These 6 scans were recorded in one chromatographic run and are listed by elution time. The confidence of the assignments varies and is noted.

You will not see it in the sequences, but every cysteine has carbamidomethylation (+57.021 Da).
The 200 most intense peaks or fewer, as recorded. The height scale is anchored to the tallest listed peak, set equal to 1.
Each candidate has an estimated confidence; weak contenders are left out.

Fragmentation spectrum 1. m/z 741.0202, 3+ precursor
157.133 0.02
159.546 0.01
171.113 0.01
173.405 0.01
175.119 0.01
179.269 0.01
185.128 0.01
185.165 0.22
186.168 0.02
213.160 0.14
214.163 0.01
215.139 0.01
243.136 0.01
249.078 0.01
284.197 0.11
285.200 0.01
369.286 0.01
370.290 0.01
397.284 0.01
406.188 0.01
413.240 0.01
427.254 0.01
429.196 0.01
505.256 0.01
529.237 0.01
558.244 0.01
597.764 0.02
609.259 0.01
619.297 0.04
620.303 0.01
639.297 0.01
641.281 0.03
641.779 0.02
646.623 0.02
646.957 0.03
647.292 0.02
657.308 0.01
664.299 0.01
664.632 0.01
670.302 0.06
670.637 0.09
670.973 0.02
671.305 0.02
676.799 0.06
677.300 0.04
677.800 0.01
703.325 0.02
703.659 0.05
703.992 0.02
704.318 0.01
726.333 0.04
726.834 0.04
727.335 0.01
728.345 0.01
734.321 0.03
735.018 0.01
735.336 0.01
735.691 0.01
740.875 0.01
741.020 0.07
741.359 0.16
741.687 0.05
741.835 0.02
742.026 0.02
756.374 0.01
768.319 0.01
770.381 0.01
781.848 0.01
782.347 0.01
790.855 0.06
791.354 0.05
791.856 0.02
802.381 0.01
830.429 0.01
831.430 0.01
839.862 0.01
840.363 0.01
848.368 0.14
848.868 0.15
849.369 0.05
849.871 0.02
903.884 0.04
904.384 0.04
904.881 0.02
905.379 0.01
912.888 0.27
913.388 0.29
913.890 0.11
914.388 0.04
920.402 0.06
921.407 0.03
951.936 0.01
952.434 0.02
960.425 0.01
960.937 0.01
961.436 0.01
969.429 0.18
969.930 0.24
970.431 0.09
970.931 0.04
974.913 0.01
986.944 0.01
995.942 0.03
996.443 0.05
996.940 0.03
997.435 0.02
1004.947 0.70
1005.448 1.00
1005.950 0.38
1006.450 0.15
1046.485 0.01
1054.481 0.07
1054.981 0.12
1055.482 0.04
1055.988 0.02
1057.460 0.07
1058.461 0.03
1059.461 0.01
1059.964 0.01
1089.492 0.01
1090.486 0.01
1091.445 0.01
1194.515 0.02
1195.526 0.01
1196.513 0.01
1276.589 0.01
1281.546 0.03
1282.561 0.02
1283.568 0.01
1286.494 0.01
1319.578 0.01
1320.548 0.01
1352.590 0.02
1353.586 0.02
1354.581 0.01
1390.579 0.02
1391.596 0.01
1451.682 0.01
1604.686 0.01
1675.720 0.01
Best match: IVALEDEVASHHWDNVACR
ID confidence: confident, 99%
Precursor mass error: +0.3 ppm
Intensity explained: 94%
Backbone bonds with an ion: 17 of 18
Neutral mass: 2220.039 Da
Peak assignments: 157.13 [int. AL-CO], 171.11 [int. VA], 175.12 [y1], 185.13 [int. AL], 185.17 [a2], 186.17 [a2 M+1], 213.16 [b2], 214.16 [b2 M+1], 215.14 [int. LE-CO], 243.14 [int. LE], 284.20 [b3], 285.20 [b3 M+1], 369.29 [a4], 370.29 [a4 M+1], 397.28 [b4], 406.19 [y3], 413.24 [int. VALE], 429.20 [int. ALED], 505.26 [y4], 529.24 [y8++], 597.76 [y9++], 619.30 [y5], 620.30 [y5 M+1], 641.28 [y10++], 641.78 [y10++ M+1], 646.62 [y16+++], 646.96 [y16+++ M+1], 647.29 [y16+++ M+2], 670.30 [y17+++], 670.64 [y17+++ M+1], 670.97 [y17+++ M+2], 671.31 [y17+++ M+3], 676.80 [y11++], 677.30 [y11++ M+1], 677.80 [y11++ M+2], 703.33 [y18+++], 703.66 [y18+++ M+1], 703.99 [y18+++ M+2], 726.33 [y12++], 726.83 [y12++ M+1], 727.34 [y12++ M+2], 734.32 [y6], 735.02 [prec-H2O+++], 741.02 [prec+++], 741.36 [prec+++ M+1], 781.85 [y13-H2O++], 782.35 [y13-H2O++ M+1], 790.86 [y13++], 791.35 [y13++ M+1], 791.86 [y13++ M+2], 839.86 [y14-NH3++], 840.36 [y14-NH3++ M+1], 848.37 [y14++], 848.87 [y14++ M+1], 849.37 [y14++ M+2], 849.87 [y14++ M+3], 903.88 [y15-H2O++], 904.38 [y15-H2O++ M+1], 904.88 [y15-H2O++ M+2], 905.38 [y15-H2O++ M+3], 912.89 [y15++], 913.39 [y15++ M+1], 913.89 [y15++ M+2], 914.39 [y15++ M+3], 920.40 [y7], 921.41 [y7 M+1], 960.43 [y16-H2O++], 969.43 [y16++], 969.93 [y16++ M+1], 970.43 [y16++ M+2], 970.93 [y16++ M+3], 995.94 [y17-H2O++], 996.44 [y17-NH3++], 996.94 [y17-NH3++ M+1], 997.44 [y17-NH3++ M+2], 1004.95 [y17++], 1005.45 [y17++ M+1], 1005.95 [y17++ M+2], 1006.45 [y17++ M+3], 1054.48 [y18++], 1054.98 [y18++ M+1], 1055.48 [y18++ M+2], 1055.99 [y18++ M+3], 1057.46 [y8], 1058.46 [y8 M+1], 1059.46 [y8 M+2], 1194.52 [y9], 1195.53 [y9 M+1], 1281.55 [y10], 1352.59 [y11], 1353.59 [y11 M+1], 1354.58 [y11 M+2]

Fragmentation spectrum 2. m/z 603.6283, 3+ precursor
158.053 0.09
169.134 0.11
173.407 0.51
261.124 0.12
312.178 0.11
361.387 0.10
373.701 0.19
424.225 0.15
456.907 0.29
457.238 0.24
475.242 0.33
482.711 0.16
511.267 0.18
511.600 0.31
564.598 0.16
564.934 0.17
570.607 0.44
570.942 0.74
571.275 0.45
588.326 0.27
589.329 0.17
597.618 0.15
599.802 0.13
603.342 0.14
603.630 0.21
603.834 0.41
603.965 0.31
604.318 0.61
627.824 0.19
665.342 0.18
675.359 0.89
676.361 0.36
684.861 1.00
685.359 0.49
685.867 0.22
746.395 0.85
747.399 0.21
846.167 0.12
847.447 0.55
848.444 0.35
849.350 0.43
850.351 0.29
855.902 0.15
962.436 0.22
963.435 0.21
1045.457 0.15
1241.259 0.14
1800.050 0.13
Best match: VPM(ox)MSASELTASLYHR
ID confidence: possible, 50%
Alternatives: VPMM(ox)SASELTASLYHR (possible, 40%)
Same sequence; the site is what is uncertain.
Neutral mass: 1807.863 Da
Peak assignments for the leading candidate: 169.13 [a2], 312.18 [y2], 373.70 [y6++], 424.23 [y7++], 475.24 [y3], 570.61 [y15+++], 570.94 [y15+++ M+1], 571.28 [y15+++ M+2], 588.33 [y4], 589.33 [y4 M+1], 603.63 [prec+++], 603.97 [prec+++ M+1], 675.36 [y5], 676.36 [y5 M+1], 746.40 [y6], 747.40 [y6 M+1], 847.45 [y7], 848.44 [y7 M+1], 849.35 [b8], 850.35 [b8 M+1], 962.44 [b9], 963.44 [b9 M+1]

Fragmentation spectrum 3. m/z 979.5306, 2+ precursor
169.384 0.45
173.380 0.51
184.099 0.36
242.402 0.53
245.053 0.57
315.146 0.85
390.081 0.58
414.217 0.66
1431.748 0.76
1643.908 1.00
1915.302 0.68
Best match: WQVINQNGVLVCTSVLK
ID confidence: possible, 60%
Neutral mass: 1957.047 Da
Peak assignments: 315.15 [b2], 414.22 [b3], 1431.75 [y13], 1643.91 [y15]

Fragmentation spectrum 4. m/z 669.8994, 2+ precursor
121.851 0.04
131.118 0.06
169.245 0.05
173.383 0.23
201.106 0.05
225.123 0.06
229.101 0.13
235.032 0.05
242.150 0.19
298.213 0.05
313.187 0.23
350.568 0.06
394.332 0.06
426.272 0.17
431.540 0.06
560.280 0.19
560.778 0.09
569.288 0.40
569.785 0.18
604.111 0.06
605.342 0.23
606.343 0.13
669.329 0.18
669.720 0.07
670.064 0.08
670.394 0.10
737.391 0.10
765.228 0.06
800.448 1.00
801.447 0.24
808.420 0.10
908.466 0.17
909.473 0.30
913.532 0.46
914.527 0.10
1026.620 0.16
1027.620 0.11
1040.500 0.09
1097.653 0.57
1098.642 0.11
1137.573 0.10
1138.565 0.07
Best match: LQAILPQGVMLR
ID confidence: probable, 90%
Precursor mass error: -0.8 ppm
Intensity explained: 47%
Backbone bonds with an ion: 4 of 11
Neutral mass: 1337.784 Da
Peak assignments: 225.12 [b2-NH3], 242.15 [b2], 298.21 [int. AIL], 313.19 [b3], 426.27 [b4], 800.45 [y7], 801.45 [y7 M+1], 913.53 [y8], 1026.62 [y9], 1027.62 [y9 M+1], 1097.65 [y10]

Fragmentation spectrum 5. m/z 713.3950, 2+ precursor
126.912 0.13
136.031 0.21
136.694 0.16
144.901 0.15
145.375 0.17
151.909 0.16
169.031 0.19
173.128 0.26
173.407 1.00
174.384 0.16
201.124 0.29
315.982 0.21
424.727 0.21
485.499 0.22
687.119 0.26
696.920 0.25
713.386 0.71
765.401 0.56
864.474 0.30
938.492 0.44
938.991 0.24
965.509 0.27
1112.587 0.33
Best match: TVLFTVAGM(ox)VPFK
ID confidence: probable, 90%
Precursor mass error: +1.2 ppm
Intensity explained: 29%
Backbone bonds with an ion: 5 of 12
Neutral mass: 1424.775 Da
Peak assignments: 173.13 [a2], 201.12 [b2], 765.40 [y7], 864.47 [y8], 965.51 [y9], 1112.59 [y10]

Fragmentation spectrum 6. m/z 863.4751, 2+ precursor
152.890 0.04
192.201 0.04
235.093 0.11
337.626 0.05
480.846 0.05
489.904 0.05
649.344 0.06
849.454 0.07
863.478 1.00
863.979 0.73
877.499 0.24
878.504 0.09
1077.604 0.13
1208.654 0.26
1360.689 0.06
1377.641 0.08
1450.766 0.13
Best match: KFEIMSIPTLMLFR
ID confidence: probable, 90%
Precursor mass error: -0.1 ppm
Intensity explained: 85%
Backbone bonds with an ion: 4 of 13
Neutral mass: 1724.936 Da
Peak assignments: 649.34 [b5], 849.45 [b7], 863.48 [prec++], 863.98 [prec++ M+1], 877.50 [y7], 878.50 [y7 M+1], 1077.60 [y9], 1208.65 [y10], 1450.77 [y12]

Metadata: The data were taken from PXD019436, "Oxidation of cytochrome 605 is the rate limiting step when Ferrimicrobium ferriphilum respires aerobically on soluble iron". The sample was obtained from Ferrimicrobium acidiphilum DSM 19497. The sample: strain: DSM 19497; material: cells. The protease used was trypsin. Mass spectrometer: Orbitrap Fusion. Fragmentation method: HCD.